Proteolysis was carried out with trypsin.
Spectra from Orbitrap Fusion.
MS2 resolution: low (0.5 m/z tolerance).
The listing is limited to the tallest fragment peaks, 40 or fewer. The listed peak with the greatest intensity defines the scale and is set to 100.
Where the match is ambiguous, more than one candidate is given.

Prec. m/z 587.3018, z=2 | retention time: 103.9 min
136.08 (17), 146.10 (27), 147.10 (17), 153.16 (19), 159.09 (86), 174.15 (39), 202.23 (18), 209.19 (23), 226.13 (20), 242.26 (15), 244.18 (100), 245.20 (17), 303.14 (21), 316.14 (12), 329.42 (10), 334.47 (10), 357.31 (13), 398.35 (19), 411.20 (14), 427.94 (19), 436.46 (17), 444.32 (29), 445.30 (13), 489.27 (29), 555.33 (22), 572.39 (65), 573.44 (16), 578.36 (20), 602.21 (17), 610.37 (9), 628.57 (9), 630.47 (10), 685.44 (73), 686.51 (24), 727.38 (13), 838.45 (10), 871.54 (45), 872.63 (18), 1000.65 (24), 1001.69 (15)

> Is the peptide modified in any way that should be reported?
Reportable modification: yes; acetylation on the N-terminus.

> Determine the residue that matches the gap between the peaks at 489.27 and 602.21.
That is a gap of 112.94, so it matches leucine or isoleucine (L/I) (residue mass 113.08).

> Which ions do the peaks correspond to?
147.10: y1 +K, 244.18: y2 +P, 357.31: y3 +L, 444.32: y4 +S, 572.39: y5 +Q, 685.44: y6 +I, 871.54: y7 +W, 436.46: y7^2, 1000.65: y8 +E, 174.15: b1 +(+42.01)-M, 303.14: b2 +E, 489.27: b3 +W, 602.21: b4 +I, 226.13: y2-H2O, 555.33: y5-NH3, 146.10: a1, 578.36: prec-H2O^2, 159.09: Imm-W, 573.44: y5 13C, 686.51: y6 13C, 872.63: y7 13C, 1001.69: y8 13C

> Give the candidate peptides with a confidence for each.
(+42.01)-MEWIQSLPK (confidence 99%)

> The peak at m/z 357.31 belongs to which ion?
m/z 357.31, ion y3, the last 3 residues (LPK), charge 1+.

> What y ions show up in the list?
y1, y2, y3, y4, y5, y6, y7 and y8.